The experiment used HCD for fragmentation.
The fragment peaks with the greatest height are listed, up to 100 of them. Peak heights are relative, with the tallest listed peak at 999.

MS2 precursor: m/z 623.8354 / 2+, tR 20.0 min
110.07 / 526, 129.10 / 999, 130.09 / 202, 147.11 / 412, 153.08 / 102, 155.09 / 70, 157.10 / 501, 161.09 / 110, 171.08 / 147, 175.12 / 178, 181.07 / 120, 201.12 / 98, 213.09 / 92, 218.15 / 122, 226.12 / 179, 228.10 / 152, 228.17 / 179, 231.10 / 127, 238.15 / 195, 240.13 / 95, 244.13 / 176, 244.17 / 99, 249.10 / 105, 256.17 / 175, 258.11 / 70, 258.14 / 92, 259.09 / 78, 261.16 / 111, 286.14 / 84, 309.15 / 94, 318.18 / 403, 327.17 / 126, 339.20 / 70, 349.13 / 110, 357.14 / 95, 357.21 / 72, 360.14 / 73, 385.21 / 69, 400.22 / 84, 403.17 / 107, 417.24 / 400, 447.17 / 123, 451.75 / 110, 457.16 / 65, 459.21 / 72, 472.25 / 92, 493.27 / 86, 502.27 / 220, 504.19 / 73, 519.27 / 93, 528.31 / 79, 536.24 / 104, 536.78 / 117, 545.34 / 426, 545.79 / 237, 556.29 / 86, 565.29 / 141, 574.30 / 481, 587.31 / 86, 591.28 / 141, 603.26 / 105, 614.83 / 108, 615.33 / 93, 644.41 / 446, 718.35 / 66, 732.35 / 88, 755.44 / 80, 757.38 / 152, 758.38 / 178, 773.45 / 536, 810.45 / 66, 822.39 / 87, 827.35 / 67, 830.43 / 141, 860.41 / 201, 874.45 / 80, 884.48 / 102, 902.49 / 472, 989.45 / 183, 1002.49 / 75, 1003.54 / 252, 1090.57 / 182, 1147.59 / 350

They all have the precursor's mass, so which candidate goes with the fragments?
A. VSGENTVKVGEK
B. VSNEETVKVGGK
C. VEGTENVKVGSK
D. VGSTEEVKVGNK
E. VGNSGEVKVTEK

(D)

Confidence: 99%
What each peak is: 129.10 = a2 | 130.09 = y1-NH3 | 147.11 = y1 | 157.10 = b2 | 213.09 = int TE-H2O | 226.12 = b3-H2O | 228.17 = int VK | 231.10 = int TE | 244.13 = b3 | 259.09 = int EE | 261.16 = y2 | 318.18 = y3 | 327.17 = b4-H2O | 339.20 = int EVK-H2O | 357.21 = int EVK | 360.14 = int TEE | 400.22 = y4-NH3 | 417.24 = y4 | 447.17 = int STEE | 451.75 = y8++ | 459.21 = int TEEV | 493.27 = y9-H2O++ | 502.27 = y9++ | 528.31 = y5-NH3 | 536.78 = y10-H2O++ | 545.34 = y5 | 545.79 = y10++ | 565.29 = y11-H2O++ | 574.30 = y11++ | 603.26 = b6 | 614.83 = precursor-H2O++ | 615.33 = precursor-NH3++ | 644.41 = y6 | 755.44 = y7-H2O | 773.45 = y7 | 830.43 = b8 | 884.48 = y8-H2O | 902.49 = y8 | 1003.54 = y9 | 1090.57 = y10 | 1147.59 = y11